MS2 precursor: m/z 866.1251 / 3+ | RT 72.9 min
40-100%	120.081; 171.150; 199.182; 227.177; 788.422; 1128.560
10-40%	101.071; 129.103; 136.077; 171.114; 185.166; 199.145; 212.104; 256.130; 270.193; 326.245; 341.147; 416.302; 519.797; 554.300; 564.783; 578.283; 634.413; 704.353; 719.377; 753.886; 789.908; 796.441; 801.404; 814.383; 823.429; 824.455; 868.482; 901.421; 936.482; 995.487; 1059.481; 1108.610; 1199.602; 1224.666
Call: RLPPGLSM(ox)LGSVVTLGTSGFTSM(ox)QK
Chance of being right: 0.90
Elemental formula: C112H190N30O36S2; Calculated monoisotopic mass: 2595.3400 Da; Mass error: +5.2 ppm; Bond coverage: 8 of 24; From protein: Aminopeptidase 2, mitochondrial (APE2, P32454); Protein positions: 877-901; Observed mass: 2595.353 Da
Peak annotations:
imm Q 101.07
imm F 120.08
y1-18 129.10
b2 270.19
b10^2+ 519.80
b11-18^2+ 554.30
y11-17^2+ 578.28
b6 634.41
y7 814.38
b8 868.48
y8 901.42
y10-64 995.49
y10 1059.48
b11-17 1108.61
b12 1224.67

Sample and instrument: Organism(s): Saccharomyces cerevisiae. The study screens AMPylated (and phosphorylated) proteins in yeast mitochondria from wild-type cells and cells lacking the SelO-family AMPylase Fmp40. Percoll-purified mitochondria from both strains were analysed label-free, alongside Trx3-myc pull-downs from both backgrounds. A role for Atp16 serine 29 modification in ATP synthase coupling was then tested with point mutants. Sample details: material: mitochondria; genotype: fmp40 deletion; method: Orbitrap Exploris 480, DDA positive mode. Peptides were produced with trypsin as the protease. Fragmentation technique: HCD.